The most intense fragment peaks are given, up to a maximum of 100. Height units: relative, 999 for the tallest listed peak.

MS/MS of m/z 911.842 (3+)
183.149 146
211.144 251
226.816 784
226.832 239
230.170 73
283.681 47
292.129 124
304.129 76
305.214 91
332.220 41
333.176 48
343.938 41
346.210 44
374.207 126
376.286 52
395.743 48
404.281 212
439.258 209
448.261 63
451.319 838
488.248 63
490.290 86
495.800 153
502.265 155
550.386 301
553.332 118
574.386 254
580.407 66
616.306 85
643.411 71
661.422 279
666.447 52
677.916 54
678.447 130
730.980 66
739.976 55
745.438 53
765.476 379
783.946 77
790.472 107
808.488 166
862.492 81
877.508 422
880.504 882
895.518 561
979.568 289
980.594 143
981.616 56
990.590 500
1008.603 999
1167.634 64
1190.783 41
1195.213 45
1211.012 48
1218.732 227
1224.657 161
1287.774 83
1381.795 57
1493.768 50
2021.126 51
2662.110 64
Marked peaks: {"b7": 1008.603, "y5": 880.504, "y1": 451.319, "b6": 895.518, "b7-H2O": 990.590, "b6-H2O": 877.508, "y4": 765.476, "y2": 550.386, "y6": 979.568, "b4": 661.422, "b3": 574.386, "int LP": 211.144, "b9": 1218.732, "b1": 404.281, "b5": 808.488, "y9": 1224.657, "int PIYQ": 502.265, "int LP-CO": 183.149, "y3": 678.447, "int PIY": 374.207, "int YQ": 292.129, "b5-H2O": 790.472, "whole tag": 305.214, "y6++": 490.290, "int PIYQGG": 616.306, "y5-H2O": 862.492, "b4-H2O": 643.411, "y8": 1167.634, "b10": 1381.795, "a1": 376.286}
Match: (+304.21)-VGLSFSLPIYQGGMVN(+0.98)SQVK(+304.21)
Confidence: firm
Bonds covered: 16 of 19
Residues the ladder does not order: G2-L3, P8-I9, G13-M14

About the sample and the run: Peptides were produced with trypsin as the protease. Instrument for these spectra: Orbitrap Fusion Lumos.